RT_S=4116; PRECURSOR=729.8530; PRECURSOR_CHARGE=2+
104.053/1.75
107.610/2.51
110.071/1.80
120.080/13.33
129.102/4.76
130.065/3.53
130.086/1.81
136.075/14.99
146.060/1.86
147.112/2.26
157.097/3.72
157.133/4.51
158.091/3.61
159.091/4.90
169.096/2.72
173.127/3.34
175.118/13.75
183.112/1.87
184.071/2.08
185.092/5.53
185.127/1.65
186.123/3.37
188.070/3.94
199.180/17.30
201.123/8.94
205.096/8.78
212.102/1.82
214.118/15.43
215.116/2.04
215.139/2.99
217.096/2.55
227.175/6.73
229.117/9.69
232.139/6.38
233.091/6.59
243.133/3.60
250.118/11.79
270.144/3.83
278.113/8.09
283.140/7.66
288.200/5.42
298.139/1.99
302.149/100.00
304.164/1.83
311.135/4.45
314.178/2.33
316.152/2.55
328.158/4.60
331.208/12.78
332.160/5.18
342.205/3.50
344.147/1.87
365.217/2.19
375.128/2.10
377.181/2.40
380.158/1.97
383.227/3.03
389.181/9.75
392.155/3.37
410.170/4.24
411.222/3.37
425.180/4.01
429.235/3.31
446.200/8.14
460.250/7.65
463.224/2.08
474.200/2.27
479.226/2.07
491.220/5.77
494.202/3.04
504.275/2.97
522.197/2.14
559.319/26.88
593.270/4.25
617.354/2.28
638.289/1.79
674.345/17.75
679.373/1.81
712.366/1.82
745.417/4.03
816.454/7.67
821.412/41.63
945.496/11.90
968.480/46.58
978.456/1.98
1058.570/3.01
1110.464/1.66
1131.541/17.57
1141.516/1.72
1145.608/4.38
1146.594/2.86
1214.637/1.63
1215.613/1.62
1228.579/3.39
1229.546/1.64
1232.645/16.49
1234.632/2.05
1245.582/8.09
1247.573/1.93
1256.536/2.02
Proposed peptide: GGVNYFFDVEVGR (99%)
Molecular formula: C67H95N17O20; Calculated mass: 1457.6939 Da; Matched intensity: 48%; Bond coverage: 10 of 12; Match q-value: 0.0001
Interpreted peaks: 968.48 (y8) | 821.41 (y7) | 559.32 (y5) | 674.35 (y6) | 1131.54 (y9) | 214.12 (b3) | 136.08 (immonium Y) | 175.12 (y1) | 120.08 (immonium F) | 331.21 (y3) | 250.12 (int. NY-CO) | 229.12 (int. VE) | 201.12 (int. VE-CO) | 1245.58 (y10) | 278.11 (int. NY) | 460.25 (y4) | 232.14 (y2) | 491.22 (b5) | 129.10 (int. GV-CO) | 328.16 (b4) | 311.14 (b4-NH3) | 410.17 (int. FFD) | 425.18 (int. NYF) | 157.10 (int. GV) | 158.09 (y1-NH3) | 186.12 (a3) | 377.18 (int. VNY) | 314.18 (y3-NH3) | 474.20 (b5-NH3) | 215.12 (y2-NH3) | 638.29 (b6)

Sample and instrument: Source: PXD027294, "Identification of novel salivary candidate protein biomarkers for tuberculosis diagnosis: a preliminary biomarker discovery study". The biological material was derived from Homo sapiens. Sample conditions: material: saliva. Protease for the digest: trypsin. Acquisition: HCD on Q Exactive.